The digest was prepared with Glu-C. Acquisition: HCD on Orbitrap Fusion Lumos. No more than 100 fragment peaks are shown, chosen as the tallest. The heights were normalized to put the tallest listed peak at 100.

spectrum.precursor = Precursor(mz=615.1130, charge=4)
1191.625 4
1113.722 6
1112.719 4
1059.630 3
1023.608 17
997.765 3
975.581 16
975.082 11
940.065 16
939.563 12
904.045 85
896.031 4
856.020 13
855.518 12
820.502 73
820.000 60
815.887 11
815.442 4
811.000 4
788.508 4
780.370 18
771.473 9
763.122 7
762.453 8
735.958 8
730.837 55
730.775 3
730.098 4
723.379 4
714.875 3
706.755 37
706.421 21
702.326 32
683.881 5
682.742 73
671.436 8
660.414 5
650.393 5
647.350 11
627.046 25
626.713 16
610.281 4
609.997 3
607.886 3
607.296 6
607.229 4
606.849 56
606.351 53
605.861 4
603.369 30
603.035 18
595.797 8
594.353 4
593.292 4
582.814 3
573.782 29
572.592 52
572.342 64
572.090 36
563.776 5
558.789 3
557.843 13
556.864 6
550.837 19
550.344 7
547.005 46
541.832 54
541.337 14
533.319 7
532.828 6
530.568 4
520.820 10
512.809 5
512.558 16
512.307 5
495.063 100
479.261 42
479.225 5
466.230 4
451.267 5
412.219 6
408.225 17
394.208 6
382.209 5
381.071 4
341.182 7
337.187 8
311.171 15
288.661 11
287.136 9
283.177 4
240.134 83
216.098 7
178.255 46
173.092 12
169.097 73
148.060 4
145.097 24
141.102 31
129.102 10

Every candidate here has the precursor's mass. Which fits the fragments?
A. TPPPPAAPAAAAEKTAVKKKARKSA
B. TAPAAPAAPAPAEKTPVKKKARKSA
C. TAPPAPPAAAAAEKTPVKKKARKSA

TAPAAPAAPAPAEKTPVKKKARKSA (B). Series b and y, matched ions: 2 for A, 24 for B and 10 for C.

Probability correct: 99%
Fragment matches: 145.097 is a2 | 173.092 is b2 | 240.134 is APA internal | 311.171 is APAA internal | 337.187 is PAAP internal | 341.182 is b4 | 394.208 is b5-18 | 408.225 is PAAPA internal | 412.219 is b5 | 466.230 is PAPAE internal | 479.261 is PAAPAA internal | 547.005 is y15^3 | 556.864 is y10^2 | 572.090 is y23^4 | 572.342 is y23^4+i | 572.592 is y23^4+2i | 603.035 is y17^3 | 603.369 is y17^3+i | 626.713 is y18^3 | 627.046 is y18^3+i | 650.393 is y19^3 | 660.414 is y6 | 671.436 is y12^2 | 682.742 is y20^3 | 706.421 is y21^3 | 706.755 is y21^3+i | 730.098 is y22^3 | 735.958 is y13^2 | 762.453 is y23^3 | 771.473 is y14^2 | 788.508 is y7 | 811.000 is y15-18^2 | 820.000 is y15^2 | 820.502 is y15^2+i | 855.518 is y16^2 | 856.020 is y16^2+i | 904.045 is y17^2 | 939.563 is y18^2 | 940.065 is y18^2+i | 975.082 is y19^2 | 975.581 is y19^2+i | 1023.608 is y20^2 | 1112.719 is y10